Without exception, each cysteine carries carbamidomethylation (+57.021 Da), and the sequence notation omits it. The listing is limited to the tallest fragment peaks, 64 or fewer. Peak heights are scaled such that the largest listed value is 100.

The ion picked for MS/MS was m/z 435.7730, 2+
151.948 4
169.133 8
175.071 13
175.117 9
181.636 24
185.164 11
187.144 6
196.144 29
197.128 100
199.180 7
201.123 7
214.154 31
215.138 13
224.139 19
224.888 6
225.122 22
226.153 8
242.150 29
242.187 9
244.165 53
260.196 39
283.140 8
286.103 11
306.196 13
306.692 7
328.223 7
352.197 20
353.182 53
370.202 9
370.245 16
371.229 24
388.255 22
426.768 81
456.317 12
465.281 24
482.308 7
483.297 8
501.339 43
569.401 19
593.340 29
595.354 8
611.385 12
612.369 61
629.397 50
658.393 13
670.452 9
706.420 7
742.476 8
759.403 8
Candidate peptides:
  QIQLQLK | almost certain, 99%
Chemical formula: C39H71N11O11 | Precursor mass error: -2.3 ppm | Bonds covered: 5 of 6 | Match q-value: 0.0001 | Protein match: Intermembrane lipid transfer protein VPS13 (VPS13, Q07878) | Species: Saccharomyces cerevisiae
Peaks accounted for: 426.768 p-H2O²⁺ | 612.369 y5-NH3 | 353.182 b3-NH3 | 629.397 y5 | 501.339 y4 | 260.196 y2 | 214.154 a2 | 593.340 b5-H2O | 242.150 b2 | 465.281 b4-H2O | 371.229 y3-NH3 | 225.122 b2-NH3 | 388.255 y3 | 352.197 b3-H2O | 224.139 b2-H2O | 370.245 y3-H2O | 242.187 y2-H2O | 742.476 y6 | 483.297 b4 | 706.420 b6-H2O | 306.692 y5-NH3²⁺

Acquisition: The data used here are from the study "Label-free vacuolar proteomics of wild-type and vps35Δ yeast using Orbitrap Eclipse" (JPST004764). This sample is of Saccharomyces cerevisiae origin. Recorded for this sample: strain: BY4741; material: isolated vacuoles; genotype: vps35 deletion; time: stationary phase. Cleaved with trypsin. The fragmentation method was HCD, and the measurements were made on Orbitrap Eclipse.